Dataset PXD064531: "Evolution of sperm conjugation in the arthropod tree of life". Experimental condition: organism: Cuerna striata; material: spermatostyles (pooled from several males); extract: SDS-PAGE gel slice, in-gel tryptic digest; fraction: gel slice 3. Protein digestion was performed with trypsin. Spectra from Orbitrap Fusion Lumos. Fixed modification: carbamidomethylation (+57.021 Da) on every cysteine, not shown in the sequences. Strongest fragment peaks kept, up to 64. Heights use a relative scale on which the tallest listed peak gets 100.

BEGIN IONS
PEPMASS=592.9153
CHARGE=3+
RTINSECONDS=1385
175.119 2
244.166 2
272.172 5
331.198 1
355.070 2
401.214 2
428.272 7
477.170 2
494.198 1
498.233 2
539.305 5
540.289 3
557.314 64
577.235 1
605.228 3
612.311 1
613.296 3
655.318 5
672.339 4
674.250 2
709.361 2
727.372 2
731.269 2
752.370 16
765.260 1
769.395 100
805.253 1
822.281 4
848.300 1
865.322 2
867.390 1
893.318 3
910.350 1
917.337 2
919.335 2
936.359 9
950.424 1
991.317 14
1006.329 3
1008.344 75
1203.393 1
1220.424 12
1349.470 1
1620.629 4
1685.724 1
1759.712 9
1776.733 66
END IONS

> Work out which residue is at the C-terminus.
R (arginine).

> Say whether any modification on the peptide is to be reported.
Modifications to report: none.

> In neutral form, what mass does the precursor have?
Applying (m/z − 1.00728) × 3 yields 1775.724 Da.

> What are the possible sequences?
1) RCCQCGADPDERPR [99%]

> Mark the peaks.
175.119 [y1]; 272.172 [y2]; 428.272 [y3]; 477.170 [b3]; 498.233 [y9-NH3 2+]; 539.305 [y4-H2O]; 540.289 [y4-NH3]; 557.314 [y4]; 577.235 [a4]; 605.228 [b4]; 655.318 [y5-NH3]; 672.339 [y5]; 752.370 [y6-NH3]; 765.260 [b5]; 769.395 [y6]; 805.253 [b6-NH3]; 822.281 [b6]; 865.322 [a7]; 867.390 [y7-NH3]; 893.318 [b7]; 991.317 [b8-NH3]; 1008.344 [b8]; 1203.393 [b10-NH3]; 1220.424 [b10]; 1349.470 [b11]; 1620.629 [y13]; 1776.733 [p]

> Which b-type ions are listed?
b3, b4, b5, b6, b7, b8, b10 and b11.

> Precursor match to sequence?
The m/z should be 592.9156 in theory, so the error is -0.5 ppm.

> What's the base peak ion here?
The peak at m/z 769.395 is y6: the last 6 residues (PDERPR), charge 1+.